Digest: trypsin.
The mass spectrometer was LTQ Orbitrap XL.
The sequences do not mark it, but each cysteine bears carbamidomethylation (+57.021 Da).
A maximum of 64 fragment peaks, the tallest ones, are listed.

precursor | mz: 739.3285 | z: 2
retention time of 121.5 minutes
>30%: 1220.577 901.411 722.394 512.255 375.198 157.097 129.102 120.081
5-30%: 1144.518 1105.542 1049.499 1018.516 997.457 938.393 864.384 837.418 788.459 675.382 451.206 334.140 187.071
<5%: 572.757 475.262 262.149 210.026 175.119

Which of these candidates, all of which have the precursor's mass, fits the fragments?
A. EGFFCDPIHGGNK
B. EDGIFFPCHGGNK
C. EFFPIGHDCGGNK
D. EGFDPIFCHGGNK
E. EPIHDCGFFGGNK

Candidate A: EGFFCDPIHGGNK. Series b and y, matched ions: 9 for A, 2 for B, 1 for C, 6 for D and 1 for E.

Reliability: very high
Labelled peaks: 120.081 (immonium F); 129.102 (y1-H2O); 187.071 (b2); 334.140 (b3); 375.198 (y4); 512.255 (y5); 572.757 (y10++); 722.394 (y7); 837.418 (y8); 997.457 (y9); 1144.518 (y10)